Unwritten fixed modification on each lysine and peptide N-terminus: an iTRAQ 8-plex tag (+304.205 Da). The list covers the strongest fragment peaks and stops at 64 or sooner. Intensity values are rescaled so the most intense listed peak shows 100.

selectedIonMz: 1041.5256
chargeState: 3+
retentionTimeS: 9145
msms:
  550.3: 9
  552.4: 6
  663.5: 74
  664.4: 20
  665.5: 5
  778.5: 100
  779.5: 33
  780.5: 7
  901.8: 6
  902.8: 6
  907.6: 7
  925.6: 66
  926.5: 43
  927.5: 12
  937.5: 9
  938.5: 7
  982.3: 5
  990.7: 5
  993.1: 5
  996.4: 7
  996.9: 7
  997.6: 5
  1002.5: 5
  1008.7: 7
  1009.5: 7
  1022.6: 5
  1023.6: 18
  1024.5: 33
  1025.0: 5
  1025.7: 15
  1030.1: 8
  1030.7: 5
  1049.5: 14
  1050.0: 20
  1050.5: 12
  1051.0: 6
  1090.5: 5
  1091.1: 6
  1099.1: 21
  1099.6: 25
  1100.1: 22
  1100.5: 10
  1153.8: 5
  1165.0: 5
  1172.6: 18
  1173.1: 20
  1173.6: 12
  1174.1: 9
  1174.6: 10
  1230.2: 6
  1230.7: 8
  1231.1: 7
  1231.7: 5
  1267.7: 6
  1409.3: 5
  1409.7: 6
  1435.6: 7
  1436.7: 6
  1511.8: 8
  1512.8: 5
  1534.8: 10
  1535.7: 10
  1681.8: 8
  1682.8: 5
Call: NMIPFDQM(+15.99)TIDDLNEVFPETK as its M+1 isotope, probability 85%; or something unlisted, probability 15%
PTMs: oxidation on M8 | Calculated mass: 3120.5609 Da | Neutral mass: 3121.555 Da (M+1 peak)
Fragment assignments: {"y2": 552.4, "y4": 778.5, "y5": 925.6, "y6": 1024.5, "y7": 1153.8, "y8": 1267.7, "y18++": 1230.2, "b2": 550.3, "b3": 663.5, "b6": 1022.6, "b10": 1511.8, "b15++": 1049.5, "b16++ or y16-H2O++": 1099.1, "b17++ or y17-H2O++": 1172.6, "y4 iso1": 779.5, "y5 iso1": 926.5, "b10 iso1": 1512.8}

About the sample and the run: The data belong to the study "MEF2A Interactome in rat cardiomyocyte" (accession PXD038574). The sample was prepared from Rattus norvegicus. The sample: strain: Sprague Dawley; material: primary neonatal cardiomyocytes; treatment: anti-Flag immunoprecipitation; medium: DMEM/F12 with 10% fetal bovine serum; mixed conditions: 3 Flag-MEF2A transfected and 3 non-transfected control IPs. Digestion: trypsin. MS instrument: Orbitrap Fusion | fragmentation: CID. MS2 resolution: low (0.5 m/z tolerance).